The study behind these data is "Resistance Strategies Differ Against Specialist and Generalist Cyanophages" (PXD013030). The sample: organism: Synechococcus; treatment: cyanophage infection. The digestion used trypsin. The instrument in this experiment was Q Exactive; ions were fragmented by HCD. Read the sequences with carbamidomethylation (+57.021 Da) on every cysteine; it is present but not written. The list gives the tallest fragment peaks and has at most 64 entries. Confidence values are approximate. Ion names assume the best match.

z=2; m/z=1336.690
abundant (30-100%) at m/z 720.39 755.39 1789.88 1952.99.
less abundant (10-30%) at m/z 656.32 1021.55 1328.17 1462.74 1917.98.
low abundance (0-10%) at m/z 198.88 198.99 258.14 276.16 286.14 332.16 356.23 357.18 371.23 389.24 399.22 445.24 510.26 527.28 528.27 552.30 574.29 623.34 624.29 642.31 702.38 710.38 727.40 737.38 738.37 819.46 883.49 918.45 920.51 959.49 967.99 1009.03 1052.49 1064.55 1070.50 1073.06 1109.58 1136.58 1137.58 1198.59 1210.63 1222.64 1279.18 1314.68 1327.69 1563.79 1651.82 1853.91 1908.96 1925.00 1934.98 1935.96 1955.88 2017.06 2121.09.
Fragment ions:
- 276.16: y2 +EK
- 389.24: y3 +L
- 552.30: y4 +Y
- 623.34: y5 +A
- 720.39: y6 +P
- 819.46: y7 +V
- 920.51: y8 +T
- 1021.55: y9 +T
- 1136.58: y10 +D
- 1462.74: y13 +PTQ
- 1563.79: y14 +T
- 1789.88: y16 +PE
- 1917.98: y17 +K
- 959.49: y17++
- 2017.06: y18 +V
- 1009.03: y18++
- 1073.06: y19++ +Q
- 1137.58: y20++ +E
- 1279.18: y23++ +LGI
- 286.14: b3 +DLG
- 399.22: b4 +I
- 528.27: b5 +E
- 656.32: b6 +Q
- 755.39: b7 +V
- 883.49: b8 +K
- 1109.58: b10 +PE
- 1210.63: b11 +T
- 1651.82: b15
- 1853.91: b17 +TT
- 1952.99: b18 +V
- 371.23: y3-H2O
- 702.38: y6-H2O
- 1064.55: y19-NH3++
- 510.26: b5-H2O
- 737.38: b7-H2O
- 738.37: b7-NH3
- 918.45: b17-H2O++
- 1934.98: b18-H2O
- 1935.96: b18-NH3
- 967.99: b18-H2O++
- 258.14: a3
- 727.40: a7
- 1328.17: prec-NH3++
- 332.16: internal-PAY
- 356.23: internal-QVK
- 357.18: internal-EQV
- 445.24: internal-PAYL
- 574.29: internal-PAYLE
Match: DLGIEQVKPETPTQDTTVPAYLEK
Confidence: 0.99
Lower-ranked matches: none
Mods: none
Calculated monoisotopic mass: 2671.3592 Da
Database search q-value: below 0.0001